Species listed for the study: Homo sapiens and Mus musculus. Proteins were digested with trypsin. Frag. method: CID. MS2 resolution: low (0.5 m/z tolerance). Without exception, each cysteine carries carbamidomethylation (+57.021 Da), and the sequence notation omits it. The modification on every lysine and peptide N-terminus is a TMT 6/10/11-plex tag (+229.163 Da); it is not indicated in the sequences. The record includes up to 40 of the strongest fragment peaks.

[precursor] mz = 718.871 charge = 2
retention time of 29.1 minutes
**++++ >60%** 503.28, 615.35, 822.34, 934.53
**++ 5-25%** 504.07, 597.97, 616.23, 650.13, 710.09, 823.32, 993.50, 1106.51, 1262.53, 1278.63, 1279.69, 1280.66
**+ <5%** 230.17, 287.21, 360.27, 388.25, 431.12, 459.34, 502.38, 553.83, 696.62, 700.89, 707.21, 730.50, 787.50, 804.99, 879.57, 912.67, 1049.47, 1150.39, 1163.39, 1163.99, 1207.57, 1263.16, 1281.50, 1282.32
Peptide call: GTDFGDGNLGVR
Chance of being right: 99%
Could also be: n/a
Mods: only the fixed ones; Monoisotopic mass: 1435.7258 Da; Explained intensity: 83%; Backbone bonds with an ion: 11 of 11; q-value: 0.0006; Neutral mass: 1435.727 Da
Interpreted peaks: y6 = 615.35; y9 = 934.53; b6 = 822.34; b3 = 503.28; parent-H2O²⁺ = 710.09; b8 = 993.50; b6 isotope = 823.32; b9 = 1106.51; b11 = 1262.53; y6 isotope = 616.23; y8 = 787.50; y7 = 730.50; b5 = 707.21; y10 = 1049.47; b2 = 388.25; b7 = 879.57; b1 = 287.21; b10 = 1163.39; a2 = 360.27